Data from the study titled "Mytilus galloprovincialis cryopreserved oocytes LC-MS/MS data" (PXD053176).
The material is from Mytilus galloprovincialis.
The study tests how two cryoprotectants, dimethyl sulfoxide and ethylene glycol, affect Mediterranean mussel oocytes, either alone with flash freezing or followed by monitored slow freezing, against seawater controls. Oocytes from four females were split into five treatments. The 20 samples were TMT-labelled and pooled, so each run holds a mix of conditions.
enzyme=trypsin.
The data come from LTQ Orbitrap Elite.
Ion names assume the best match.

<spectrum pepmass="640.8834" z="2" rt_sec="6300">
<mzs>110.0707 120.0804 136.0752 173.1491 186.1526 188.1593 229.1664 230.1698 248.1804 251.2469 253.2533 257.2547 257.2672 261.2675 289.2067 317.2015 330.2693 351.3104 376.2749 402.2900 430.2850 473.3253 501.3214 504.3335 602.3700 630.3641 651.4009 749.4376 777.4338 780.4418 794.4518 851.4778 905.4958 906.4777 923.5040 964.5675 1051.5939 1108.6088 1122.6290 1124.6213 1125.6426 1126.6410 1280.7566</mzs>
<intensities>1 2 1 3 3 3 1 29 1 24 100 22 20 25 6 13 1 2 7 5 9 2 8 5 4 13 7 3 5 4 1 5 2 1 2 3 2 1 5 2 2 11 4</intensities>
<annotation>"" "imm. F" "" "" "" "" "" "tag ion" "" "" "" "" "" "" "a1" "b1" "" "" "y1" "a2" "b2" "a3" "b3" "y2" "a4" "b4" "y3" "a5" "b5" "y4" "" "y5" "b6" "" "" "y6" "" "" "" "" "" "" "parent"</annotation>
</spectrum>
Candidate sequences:
1) (+229.16)-SLAEFQK(+229.16), near certain
Modified residues: a TMT 6/10/11-plex tag on the N-terminus and a TMT 6/10/11-plex tag on K7; Molecular formula: C53[13C]8H99N11[15N]2O16; Calculated monoisotopic mass: 1279.7542 Da; Precursor error: -1.5 ppm; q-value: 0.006; Protein: 26S proteasome regulatory subunit N6 (MGAL_10B067305, A0A8B6CCJ8); Location: 294-300; Measured neutral mass: 1279.752 Da